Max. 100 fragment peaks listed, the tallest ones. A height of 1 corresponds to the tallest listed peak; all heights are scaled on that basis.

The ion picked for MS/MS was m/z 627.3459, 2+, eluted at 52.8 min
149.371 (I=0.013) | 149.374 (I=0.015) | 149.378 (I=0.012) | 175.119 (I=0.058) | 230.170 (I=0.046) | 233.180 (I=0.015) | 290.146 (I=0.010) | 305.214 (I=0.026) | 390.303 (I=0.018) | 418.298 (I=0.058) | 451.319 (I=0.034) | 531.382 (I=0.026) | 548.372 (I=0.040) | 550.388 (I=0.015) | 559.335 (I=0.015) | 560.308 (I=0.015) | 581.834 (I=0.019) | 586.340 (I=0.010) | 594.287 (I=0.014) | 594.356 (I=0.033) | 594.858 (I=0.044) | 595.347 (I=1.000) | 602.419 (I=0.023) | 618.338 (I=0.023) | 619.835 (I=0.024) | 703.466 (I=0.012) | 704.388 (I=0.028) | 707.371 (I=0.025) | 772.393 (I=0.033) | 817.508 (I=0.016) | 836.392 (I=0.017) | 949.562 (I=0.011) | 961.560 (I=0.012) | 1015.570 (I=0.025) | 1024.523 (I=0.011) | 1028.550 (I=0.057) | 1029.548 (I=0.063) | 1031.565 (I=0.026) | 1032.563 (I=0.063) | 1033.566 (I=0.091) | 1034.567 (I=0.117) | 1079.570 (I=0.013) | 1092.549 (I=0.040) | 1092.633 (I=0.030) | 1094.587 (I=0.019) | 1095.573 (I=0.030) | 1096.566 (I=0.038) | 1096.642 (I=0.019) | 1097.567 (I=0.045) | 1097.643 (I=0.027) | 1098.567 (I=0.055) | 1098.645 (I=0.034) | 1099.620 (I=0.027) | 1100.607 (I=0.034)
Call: (tmtpro)-LLATGGM(ox)DR
Confidence: good
Alternatives: -
PTMs: a TMTpro tag on the N-terminus and oxidation on M7 | Molecular formula: C46[13C]7H93N13[15N]2O17S | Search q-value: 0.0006 | Source protein: Autophagy-related protein 16-1 (ATG16L1, Q676U5) | Organism: Homo sapiens | Precursor neutral mass: 1252.677 Da | Residues the ladder does not order: none
Assignments:
175.119 → y1
290.146 → y2
305.214 → whole tag
390.303 → a1
418.298 → b1
531.382 → b2
595.347 → precursor-CH4SO(2+)
602.419 → b3
618.338 → precursor-H2O(2+)
703.466 → b4
772.393 → y8-CH4SO
817.508 → b6
836.392 → y8
1015.570 → b8-CH4SO
1079.570 → b8

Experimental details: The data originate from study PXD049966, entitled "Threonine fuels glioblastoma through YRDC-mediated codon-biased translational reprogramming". The sample derives from Homo sapiens. Digestion enzyme: trypsin. Mass spectrometer Orbitrap Fusion Lumos, fragmentation HCD.